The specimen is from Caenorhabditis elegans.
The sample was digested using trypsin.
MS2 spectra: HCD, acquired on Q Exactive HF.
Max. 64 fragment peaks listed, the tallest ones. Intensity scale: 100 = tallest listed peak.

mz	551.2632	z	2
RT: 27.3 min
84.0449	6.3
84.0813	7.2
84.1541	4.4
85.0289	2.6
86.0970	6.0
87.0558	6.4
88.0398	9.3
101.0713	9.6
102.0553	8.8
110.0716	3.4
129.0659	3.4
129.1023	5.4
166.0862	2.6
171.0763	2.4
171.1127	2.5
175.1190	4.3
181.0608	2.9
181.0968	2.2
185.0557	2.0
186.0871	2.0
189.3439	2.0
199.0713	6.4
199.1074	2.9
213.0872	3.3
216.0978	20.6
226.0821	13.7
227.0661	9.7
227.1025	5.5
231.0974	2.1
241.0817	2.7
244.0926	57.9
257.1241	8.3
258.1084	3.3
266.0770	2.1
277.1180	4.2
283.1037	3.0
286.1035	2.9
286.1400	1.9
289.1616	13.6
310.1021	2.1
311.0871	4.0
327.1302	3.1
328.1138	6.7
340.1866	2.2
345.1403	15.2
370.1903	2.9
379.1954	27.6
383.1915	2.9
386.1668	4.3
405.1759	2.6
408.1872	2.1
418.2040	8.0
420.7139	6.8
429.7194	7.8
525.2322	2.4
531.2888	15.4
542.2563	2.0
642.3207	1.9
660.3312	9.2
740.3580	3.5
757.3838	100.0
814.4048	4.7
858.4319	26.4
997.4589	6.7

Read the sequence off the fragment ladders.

The precursor is at m/z 551.2632, its charge is 2+, and its neutral mass is 1100.512 Da.

y series from the C-terminal end, starting value H2O + H+ (19.018):
y1 175.1190: +156.1012 = R
y2 289.1616: +114.0426 = N
y3 418.2040: +129.0424 = E
y4 531.2888: +113.0848 = L/I
y5 660.3312: +129.0424 = E
y6 757.3838: +97.0526 = P
y7 858.4319: +101.0481 = T
What remains between the final y ion and the whole peptide (MH+)? 243.09 = perhaps D + Q, or E + N, or G + W (order unknown)

Series: b; read from: N-terminus; start: a proton (1.007):
b2 244.0926: +243.0853 = perhaps D + Q, or E + N, or G + W (order unknown)
b3 345.1403: +101.0477 = T

Sequence with mass gaps: <243.0853>TPELENR. Leu and Ile weigh the same, so both are written L.

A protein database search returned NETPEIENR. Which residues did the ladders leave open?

243.0853: NE, 243.086 by calculation
Its calculated mass is 1100.510 Da, and the precursor gives 1100.512.

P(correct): 99%
Ions assigned: 84.0449: Imm-E-H2O, 86.0970: Imm-L/I, 87.0558: a1, 102.0553: Imm-E, 171.1127: TP-CO internal, 175.1190: y1, 181.0968: TP-H2O internal, 199.1074: TP internal, 213.0872: ET-H2O internal, 216.0978: a2, 226.0821: b2-H2O, 227.0661: b2-NH3, 227.1025: PE internal, 231.0974: ET internal, 244.0926: b2, 289.1616: y2, 327.1302: b3-H2O, 328.1138: b3-NH3, 340.1866: PEI internal, 345.1403: b3, 370.1903: y6-H2O^2+, 379.1954: y6^2+, 418.2040: y3, 420.7139: y7-H2O^2+, 429.7194: y7^2+, 531.2888: y4, 542.2563: prec-H2O^2+, 642.3207: y5-H2O, 660.3312: y5, 740.3580: y6-NH3, 757.3838: y6, 858.4319: y7